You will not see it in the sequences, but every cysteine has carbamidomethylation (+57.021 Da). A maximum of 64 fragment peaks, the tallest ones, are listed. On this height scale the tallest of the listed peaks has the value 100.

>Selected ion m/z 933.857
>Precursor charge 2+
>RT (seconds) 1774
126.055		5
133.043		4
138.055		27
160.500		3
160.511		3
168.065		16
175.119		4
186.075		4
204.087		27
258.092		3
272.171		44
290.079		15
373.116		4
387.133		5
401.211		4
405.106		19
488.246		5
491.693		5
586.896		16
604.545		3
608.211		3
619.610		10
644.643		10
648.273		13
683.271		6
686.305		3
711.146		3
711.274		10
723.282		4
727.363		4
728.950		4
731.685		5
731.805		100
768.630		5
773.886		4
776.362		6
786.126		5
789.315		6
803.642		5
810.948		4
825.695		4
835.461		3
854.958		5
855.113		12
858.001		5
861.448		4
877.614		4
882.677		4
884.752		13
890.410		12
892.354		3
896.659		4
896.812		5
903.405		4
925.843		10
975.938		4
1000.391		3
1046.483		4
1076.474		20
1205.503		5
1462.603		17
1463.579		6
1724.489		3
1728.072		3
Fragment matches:
133.04 a1
175.12 y1
258.09 int PC
272.17 y2
290.08 b2
373.12 int DPC
387.13 int PCE
401.21 y3
405.11 b3
488.25 y4
648.27 y5
683.27 y11^2+
723.28 y12-NH3^2+
731.81 y12^2+
776.36 y6
789.32 y13^2+
890.41 y7
1076.47 y9
1205.50 y10
1462.60 y12
Potential peptides:
  CEDPCEGENKCSEPR	99%
Chemical formula: C70H111N23O31S3; Intensity explained: 50%; Taxon: Homo sapiens; Neutral mass: 1865.699 Da

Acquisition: The origin of the sample is Homo sapiens. Sample details: material: ejaculated spermatozoa. Cleaved with trypsin. Ions fragmented via HCD.